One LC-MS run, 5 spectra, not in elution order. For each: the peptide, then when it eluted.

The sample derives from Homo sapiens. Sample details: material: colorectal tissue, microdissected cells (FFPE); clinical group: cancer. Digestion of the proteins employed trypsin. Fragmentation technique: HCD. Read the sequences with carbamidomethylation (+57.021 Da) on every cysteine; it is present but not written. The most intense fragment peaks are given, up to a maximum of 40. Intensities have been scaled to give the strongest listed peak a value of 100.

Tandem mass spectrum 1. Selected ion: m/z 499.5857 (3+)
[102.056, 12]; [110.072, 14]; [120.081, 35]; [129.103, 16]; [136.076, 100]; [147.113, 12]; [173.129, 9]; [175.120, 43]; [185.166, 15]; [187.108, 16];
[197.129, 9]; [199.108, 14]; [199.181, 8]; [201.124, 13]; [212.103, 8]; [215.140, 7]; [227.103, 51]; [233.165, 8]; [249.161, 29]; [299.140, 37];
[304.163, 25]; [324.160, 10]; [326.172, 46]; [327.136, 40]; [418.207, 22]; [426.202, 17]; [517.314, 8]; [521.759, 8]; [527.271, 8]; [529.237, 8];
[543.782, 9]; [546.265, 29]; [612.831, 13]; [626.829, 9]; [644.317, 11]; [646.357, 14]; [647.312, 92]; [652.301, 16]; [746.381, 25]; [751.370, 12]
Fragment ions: 175.120 is y(1) +R, 304.163 is y(2) +E, 418.207 is y(3) +N, 546.265 is y(4) +Q, 647.312 is y(5) +T, 324.160 is y(5)^2, 746.381 is y(6) +V, 327.136 is b(2) +YY, 426.202 is b(3) +V, 652.301 is b(5) +PE, 751.370 is b(6) +V, 529.237 is y(4)-NH3, 527.271 is y(9)-H2O^2, 299.140 is a(2), 173.129 is int. VT-CO, 197.129 is int. VP, 199.108 is int. PE-CO, 201.124 is int. VT, 227.103 is int. PE, 326.172 is int. VPE, 102.056 is Imm-E, 136.076 is Imm-Y
Proposed sequence: YYVPEVVTQNER
How sure: 0.99
Runners-up: nothing close
RT: 107.7 min

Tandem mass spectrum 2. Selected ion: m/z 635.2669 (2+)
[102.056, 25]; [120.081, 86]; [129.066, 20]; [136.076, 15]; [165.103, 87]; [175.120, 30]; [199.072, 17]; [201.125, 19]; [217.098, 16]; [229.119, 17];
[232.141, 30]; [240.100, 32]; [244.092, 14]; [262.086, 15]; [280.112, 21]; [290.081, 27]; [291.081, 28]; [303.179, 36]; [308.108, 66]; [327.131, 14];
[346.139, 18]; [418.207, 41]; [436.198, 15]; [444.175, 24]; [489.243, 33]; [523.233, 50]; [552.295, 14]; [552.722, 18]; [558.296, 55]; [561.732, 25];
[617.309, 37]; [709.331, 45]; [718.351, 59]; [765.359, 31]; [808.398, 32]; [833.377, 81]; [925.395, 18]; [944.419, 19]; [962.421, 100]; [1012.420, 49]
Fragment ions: 175.120 is y(1) +R, 232.141 is y(2) +G, 418.207 is y(4) +GE, 489.243 is y(5) +A, 617.309 is y(6) +Q, 718.351 is y(7) +T, 833.377 is y(8) +N(+0.98), 962.421 is y(9) +E, 561.732 is y(10)^2 +C, 308.108 is b(2) +FC, 944.419 is y(9)-H2O, 552.722 is y(10)-H2O^2, 280.112 is a(2), 129.066 is int. AG, 244.092 is int. GEG, 262.086 is int. CE-CO, 290.081 is int. CE, 102.056 is Imm-E, 120.081 is Imm-F
Proposed sequence: FCEN(+0.98)TQAGEGR
How sure: 0.99
Runners-up: nothing close
RT: 38.5 min

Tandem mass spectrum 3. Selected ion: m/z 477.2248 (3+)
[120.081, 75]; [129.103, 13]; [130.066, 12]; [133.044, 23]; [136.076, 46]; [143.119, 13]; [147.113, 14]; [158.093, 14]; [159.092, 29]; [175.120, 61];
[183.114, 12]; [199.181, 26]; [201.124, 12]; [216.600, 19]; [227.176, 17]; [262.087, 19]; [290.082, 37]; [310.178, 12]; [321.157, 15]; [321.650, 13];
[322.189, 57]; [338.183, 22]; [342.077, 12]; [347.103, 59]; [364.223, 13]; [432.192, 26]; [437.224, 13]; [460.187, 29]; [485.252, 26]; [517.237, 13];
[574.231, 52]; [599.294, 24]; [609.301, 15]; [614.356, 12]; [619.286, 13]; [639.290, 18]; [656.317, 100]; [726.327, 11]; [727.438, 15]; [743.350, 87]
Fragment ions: 175.120 is y(1) +R, 338.183 is y(2) +Y, 485.252 is y(3) +F, 599.294 is y(4) +N, 656.317 is y(5) +G, 743.350 is y(6) +S, 290.082 is b(2) +CE, 347.103 is b(3) +G, 460.187 is b(4) +I, 574.231 is b(5) +N, 158.093 is y(1)-NH3, 321.157 is y(2)-NH3, 639.290 is y(5)-NH3, 726.327 is y(6)-NH3, 133.044 is a(1), 262.087 is a(2), 432.192 is a(4), 183.114 is int. IS-H2O, 201.124 is int. IS, 120.081 is Imm-F, 136.076 is Imm-Y
Proposed sequence: CEGINISGNFYR
How sure: 0.99
Runners-up: nothing close
RT: 115.9 min

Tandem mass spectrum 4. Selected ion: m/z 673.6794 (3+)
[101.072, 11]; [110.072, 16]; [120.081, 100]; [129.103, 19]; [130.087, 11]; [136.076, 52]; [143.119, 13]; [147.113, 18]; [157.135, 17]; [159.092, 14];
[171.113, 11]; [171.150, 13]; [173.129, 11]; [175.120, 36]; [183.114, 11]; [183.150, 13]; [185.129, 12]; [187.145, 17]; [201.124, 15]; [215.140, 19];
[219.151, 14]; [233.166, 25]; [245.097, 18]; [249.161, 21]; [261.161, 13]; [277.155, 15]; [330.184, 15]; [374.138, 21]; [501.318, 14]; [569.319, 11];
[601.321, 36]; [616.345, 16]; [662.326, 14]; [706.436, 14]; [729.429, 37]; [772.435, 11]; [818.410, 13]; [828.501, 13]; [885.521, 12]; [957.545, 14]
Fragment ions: 175.120 is y(1) +R, 501.318 is y(4) +NVI, 616.345 is y(5) +D, 729.429 is y(6) +I, 828.501 is y(7) +V, 957.545 is y(8) +E, 601.321 is y(10)^2 +PM(+15.99), 261.161 is b(2) +FI, 818.410 is b(7), 569.319 is y(10)-CH4SO^2, 330.184 is b(3)-H2O, 233.166 is a(2), 173.129 is int. IS-CO, 183.114 is int. IS-H2O, 201.124 is int. IS, 245.097 is int. PM(+15.99), 374.138 is int. PM(+15.99)E, 101.072 is Imm-Q, 120.081 is Imm-F
Proposed sequence: FISNEQVPM(+15.99)EVIDNVIR
How sure: 0.99
Runners-up: nothing close
RT: 182.7 min

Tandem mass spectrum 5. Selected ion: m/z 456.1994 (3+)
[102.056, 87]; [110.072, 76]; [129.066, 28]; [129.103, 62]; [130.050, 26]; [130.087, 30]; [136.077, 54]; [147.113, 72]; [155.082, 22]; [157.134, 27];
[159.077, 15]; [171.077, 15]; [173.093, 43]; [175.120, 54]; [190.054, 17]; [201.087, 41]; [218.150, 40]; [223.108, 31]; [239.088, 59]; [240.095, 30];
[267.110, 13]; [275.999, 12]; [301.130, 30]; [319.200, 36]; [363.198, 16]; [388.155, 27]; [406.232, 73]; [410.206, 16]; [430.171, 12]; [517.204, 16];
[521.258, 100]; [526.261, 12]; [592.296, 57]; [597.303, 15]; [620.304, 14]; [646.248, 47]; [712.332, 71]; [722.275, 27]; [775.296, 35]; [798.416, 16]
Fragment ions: 147.113 is y(1) +K, 218.150 is y(2) +A, 319.200 is y(3) +T, 406.232 is y(4) +S, 521.258 is y(5) +D, 592.296 is y(6) +A, 388.155 is b(3) +SYH, 517.204 is b(4) +E, 646.248 is b(5) +E, 775.296 is b(6) +E, 129.103 is y(1)-H2O, 130.087 is y(1)-NH3, 223.108 is a(2), 155.082 is int. TA-H2O, 173.093 is int. TA, 201.087 is int. EA, 267.110 is int. HE, 301.130 is int. YH, 430.171 is int. YHE, 102.056 is Imm-E, 110.072 is Imm-H, 136.077 is Imm-Y
Proposed sequence: SYHEEEADSTAK
How sure: 0.99
Runners-up: nothing close
RT: 26.4 min